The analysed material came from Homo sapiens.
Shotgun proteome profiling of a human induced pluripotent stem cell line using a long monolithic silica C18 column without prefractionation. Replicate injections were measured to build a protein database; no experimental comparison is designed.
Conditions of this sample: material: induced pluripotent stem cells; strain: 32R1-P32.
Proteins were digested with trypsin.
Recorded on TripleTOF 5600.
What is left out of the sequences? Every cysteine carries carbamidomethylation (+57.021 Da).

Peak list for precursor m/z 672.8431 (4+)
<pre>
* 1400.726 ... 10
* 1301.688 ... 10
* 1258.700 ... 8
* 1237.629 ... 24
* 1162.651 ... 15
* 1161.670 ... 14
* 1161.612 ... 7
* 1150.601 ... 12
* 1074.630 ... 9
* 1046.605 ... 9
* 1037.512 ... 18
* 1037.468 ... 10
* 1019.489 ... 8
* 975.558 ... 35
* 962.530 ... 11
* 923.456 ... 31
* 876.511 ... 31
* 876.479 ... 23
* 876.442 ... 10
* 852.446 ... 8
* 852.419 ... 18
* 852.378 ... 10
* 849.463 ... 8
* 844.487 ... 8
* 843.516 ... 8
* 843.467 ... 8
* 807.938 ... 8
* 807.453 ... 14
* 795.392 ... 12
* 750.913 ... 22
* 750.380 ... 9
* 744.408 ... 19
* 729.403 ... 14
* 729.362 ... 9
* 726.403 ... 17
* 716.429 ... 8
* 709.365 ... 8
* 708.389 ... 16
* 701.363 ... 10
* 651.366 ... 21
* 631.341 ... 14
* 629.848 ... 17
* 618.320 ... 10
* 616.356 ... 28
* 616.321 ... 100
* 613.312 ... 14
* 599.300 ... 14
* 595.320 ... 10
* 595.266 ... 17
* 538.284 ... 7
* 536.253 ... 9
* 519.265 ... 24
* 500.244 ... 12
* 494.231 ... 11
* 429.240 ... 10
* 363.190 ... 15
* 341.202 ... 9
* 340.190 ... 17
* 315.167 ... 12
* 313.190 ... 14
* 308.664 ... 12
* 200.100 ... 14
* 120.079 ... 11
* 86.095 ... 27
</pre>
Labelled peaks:
363.190  y3
494.231  y4
595.266  y5
795.392  y7
852.419  y8
923.456  y9
1037.512  y10
1150.601  y11
1237.629  y12
631.341  b6
744.408  b7
843.467  b8
1019.489  y10-H2O
500.244  b5-H2O
613.312  b6-H2O
726.403  b7-H2O
716.429  a7
315.167  SNL internal
429.240  SDLL internal
86.095  immonium L/I
Match: TTSDLLLVMSNLYSLNAGSLTMSEK
Estimated confidence: fairly high
Close rivals: nothing close
Chemical formula: C115H194N28O41S2
Monoisotopic mass: 2687.3398 Da
Precursor mass error: +1.3 ppm
Backbone bonds with an ion: 12 of 24
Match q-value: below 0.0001